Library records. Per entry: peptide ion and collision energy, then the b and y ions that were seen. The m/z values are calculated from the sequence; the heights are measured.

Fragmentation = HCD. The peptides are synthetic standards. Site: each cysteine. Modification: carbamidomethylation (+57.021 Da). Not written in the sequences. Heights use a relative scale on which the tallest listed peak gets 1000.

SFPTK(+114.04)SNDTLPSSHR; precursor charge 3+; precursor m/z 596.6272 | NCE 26
175.119;20 [y1],235.108;140 [b2],292.151;320 [y5 2+],348.693;30 [y6 2+],399.210;20 [y3]
486.242;100 [y4],546.751;20 [b9 2+],557.268;20 [y10 2+],583.295;780 [y5],678.337;40 [y11 2+]
696.379;40 [y6],728.861;60 [y12 2+],777.387;1000 [y13 2+],797.426;30 [y7],991.448;10 [b8]
1092.496;30 [b9],1113.528;20 [y10],1205.580;30 [b10]

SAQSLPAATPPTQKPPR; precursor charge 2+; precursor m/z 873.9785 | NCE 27
159.076;20 [b2],287.135;70 [b3],369.224;120 [y3],374.167;120 [b4],460.769;20 [y8 2+]
487.251;140 [b5],497.319;20 [y4],630.857;430 [y12 2+],687.399;50 [y13 2+],726.378;20 [b8]
730.915;50 [y14 2+],794.944;30 [y15 2+],823.478;10 [y7],827.426;50 [b9],920.531;350 [y8]
1021.579;130 [y9],1092.616;60 [y10],1163.653;40 [y11],1260.706;1000 [y12],1373.790;20 [y13]
1378.733;10 [b14],1460.822;30 [y14]

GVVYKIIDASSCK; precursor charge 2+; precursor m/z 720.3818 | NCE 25
147.113;100 [y1],157.097;150 [b2],256.166;700 [b3],307.143;150 [y2],394.175;140 [y3]
419.229;260 [b4],481.208;170 [y4],511.271;180 [y9 2+],547.324;110 [b5],552.245;740 [y5]
592.803;630 [y10 2+],642.337;620 [y11 2+],660.408;460 [b6],667.272;430 [y6],691.871;20 [y12 2+]
773.492;230 [b7],780.356;720 [y7],888.519;450 [b8],893.440;1000 [y8],959.556;60 [b9]
1021.535;470 [y9],1046.588;60 [b10],1133.620;40 [b11],1184.598;320 [y10],1283.666;80 [y11]
1293.651;50 [b12]

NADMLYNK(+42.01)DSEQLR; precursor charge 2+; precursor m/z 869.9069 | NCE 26
175.119;80 [y1],186.087;300 [b2],288.203;80 [y2],301.114;330 [b3],416.262;70 [y3]
432.155;260 [b4],516.259;10 [y8 2+],545.239;150 [b5],545.304;40 [y4],597.791;40 [y9 2+]
632.336;210 [y5],654.333;40 [y10 2+],708.302;60 [b6],719.853;40 [y11 2+],747.363;310 [y6]
777.367;20 [y12 2+],917.469;210 [y7],992.451;30 [b8],1031.512;580 [y8],1194.575;1000 [y9]
1307.659;340 [y10],1438.699;110 [y11],1553.726;70 [y12]

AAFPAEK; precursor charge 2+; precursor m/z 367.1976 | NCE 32
143.081;180 [b2],147.113;120 [y1],222.626;160 [y4 2+],276.155;260 [y2],296.160;20 [y5 2+]
347.193;250 [y3],444.245;1000 [y4],591.314;230 [y5],662.351;70 [y6]

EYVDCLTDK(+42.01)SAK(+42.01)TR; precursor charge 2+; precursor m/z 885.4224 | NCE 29
175.119;60 [y1],276.167;230 [y2],293.113;440 [b2],392.182;70 [b3],446.272;180 [y3]
517.309;200 [y4],604.341;410 [y5],667.239;50 [b5],774.447;360 [y6],889.474;540 [y7]
990.521;1000 [y8],1103.605;420 [y9],1263.636;360 [y10],1378.663;540 [y11]

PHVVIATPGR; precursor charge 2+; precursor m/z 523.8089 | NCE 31
175.119;20 [y1],235.119;1000 [b2],329.193;50 [y3],334.187;210 [b3],430.241;60 [y4]
433.256;100 [b4],475.283;290 [y9 2+],501.278;180 [y5],546.340;40 [b5],614.362;280 [y6]
617.377;20 [b6],713.430;650 [y7],812.499;650 [y8],949.558;30 [y9]

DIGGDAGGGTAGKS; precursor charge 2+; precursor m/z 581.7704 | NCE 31
229.118;330 [b2],234.145;30 [y2],286.140;60 [b3],291.166;80 [y3],343.161;40 [b4]
362.203;70 [y4],458.188;30 [b5],463.251;30 [y5],467.715;20 [y12 2+],520.273;40 [y6]
577.294;70 [y7],634.315;240 [y8],705.353;200 [y9],820.380;90 [y10],877.401;150 [y11]
934.422;1000 [y12],1057.491;30 [b13]

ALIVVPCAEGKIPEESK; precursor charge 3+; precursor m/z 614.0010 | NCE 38
147.113;70 [y1],185.128;500 [b2],234.145;250 [y2],298.213;250 [b3],363.187;130 [y3]
397.281;70 [b4],492.230;40 [y4],544.285;10 [y10 2+],589.283;1000 [y5],624.300;180 [y11 2+]
672.827;700 [y12 2+],702.367;170 [y6],722.361;60 [y13 2+],830.462;30 [y7],887.483;180 [y8]
1016.526;110 [y9],1087.563;220 [y10],1247.594;90 [y11],1344.646;110 [y12]

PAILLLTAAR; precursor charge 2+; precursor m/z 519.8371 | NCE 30
169.097;1000 [b2],175.119;50 [y1],246.156;30 [y2],282.181;810 [b3],317.193;90 [y3]
395.265;420 [b4],418.241;370 [y4],508.349;180 [b5],531.325;710 [y5],621.433;50 [b6]
644.409;900 [y6],757.493;960 [y7],870.577;610 [y8],941.614;340 [y9]

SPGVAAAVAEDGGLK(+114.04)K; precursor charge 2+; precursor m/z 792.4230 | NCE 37
147.113;70 [y1],185.092;270 [b2],242.114;1000 [b3],341.182;290 [b4],389.251;680 [y2]
412.219;180 [b5],483.256;130 [b6],502.335;160 [y3],554.293;130 [b7],559.356;160 [y4]
616.378;570 [y5],653.362;40 [b8],731.405;280 [y6],860.447;200 [y7],931.484;570 [y8]
1030.553;320 [y9],1101.590;360 [y10],1172.627;350 [y11],1243.664;450 [y12],1399.754;80 [y14]

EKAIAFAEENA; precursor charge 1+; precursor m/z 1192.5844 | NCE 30
258.145;440 [b2],329.182;1000 [b3],442.266;270 [b4],513.303;390 [b5],533.220;160 [y5]
660.372;690 [b6],680.289;240 [y6],731.409;710 [b7],860.451;610 [b8],989.494;620 [b9]
1103.537;390 [b10]

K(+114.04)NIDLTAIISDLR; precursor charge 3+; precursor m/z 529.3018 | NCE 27
175.119;20 [y1],288.203;300 [y2],302.177;90 [y5 2+],358.719;70 [y6 2+],394.237;10 [y7 2+]
400.219;60 [b6 2+],403.230;100 [y3],435.738;90 [b7 2+],470.272;30 [b3],490.262;710 [y4]
492.280;40 [b8 2+],585.299;80 [b4],592.338;10 [b10 2+],603.346;1000 [y5],698.383;150 [b5]
716.430;320 [y6],787.467;180 [y7],799.431;140 [b6],870.468;650 [b7],888.515;30 [y8]
983.552;250 [b8]

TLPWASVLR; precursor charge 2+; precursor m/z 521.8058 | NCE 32
175.119;30 [y1],215.139;80 [b2],366.214;10 [y6 2+],414.740;1000 [y7 2+],474.303;90 [y4]
545.341;450 [y5],731.420;300 [y6],828.473;530 [y7]